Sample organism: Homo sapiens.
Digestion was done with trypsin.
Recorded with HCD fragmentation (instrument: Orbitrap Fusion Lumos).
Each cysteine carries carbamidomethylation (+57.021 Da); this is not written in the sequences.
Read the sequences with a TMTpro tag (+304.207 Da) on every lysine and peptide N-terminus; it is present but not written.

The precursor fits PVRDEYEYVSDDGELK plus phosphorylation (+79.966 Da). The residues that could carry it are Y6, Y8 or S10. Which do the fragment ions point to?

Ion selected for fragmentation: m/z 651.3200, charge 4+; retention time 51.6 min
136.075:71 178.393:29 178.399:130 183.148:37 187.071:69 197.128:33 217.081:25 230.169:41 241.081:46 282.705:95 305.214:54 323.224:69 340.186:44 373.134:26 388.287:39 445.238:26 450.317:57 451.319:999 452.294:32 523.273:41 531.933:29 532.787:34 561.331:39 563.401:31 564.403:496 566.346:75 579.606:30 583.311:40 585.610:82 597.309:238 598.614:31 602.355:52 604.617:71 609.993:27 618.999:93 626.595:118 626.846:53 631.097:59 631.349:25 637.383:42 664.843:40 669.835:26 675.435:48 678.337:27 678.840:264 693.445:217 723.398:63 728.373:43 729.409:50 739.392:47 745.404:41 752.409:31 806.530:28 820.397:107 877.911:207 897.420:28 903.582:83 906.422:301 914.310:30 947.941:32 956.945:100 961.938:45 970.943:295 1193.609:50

S10 is the site: PVRDEYEYVS(+79.97)DDGELK. Evidence: b8²⁺ at 678.840 and b9²⁺ at 728.373. Fits S10. Does not fit Y8. The ion evidence from b7²⁺ at 597.309, b8²⁺ at 678.840 and b7 at 1193.609 matches a modified S10 and not a modification on Y6.

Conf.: secure
Fragment matches: 451.319 (y1), 564.403 (y2), 282.705 (y2²⁺), 693.445 (y3), 532.787 (b6²⁺), 1193.609 (b7), 597.309 (b7²⁺), 678.840 (b8²⁺), 728.373 (b9²⁺), 675.435 (y3-H2O), 669.835 (b8-H2O²⁺), 820.397 (b11-H3PO4²⁺), 877.911 (b12-H3PO4²⁺), 906.422 (b13-H3PO4²⁺), 970.943 (b14-H3PO4²⁺), 187.071 (int(GE)), 136.075 (immonium Y), 305.214 (tag ion)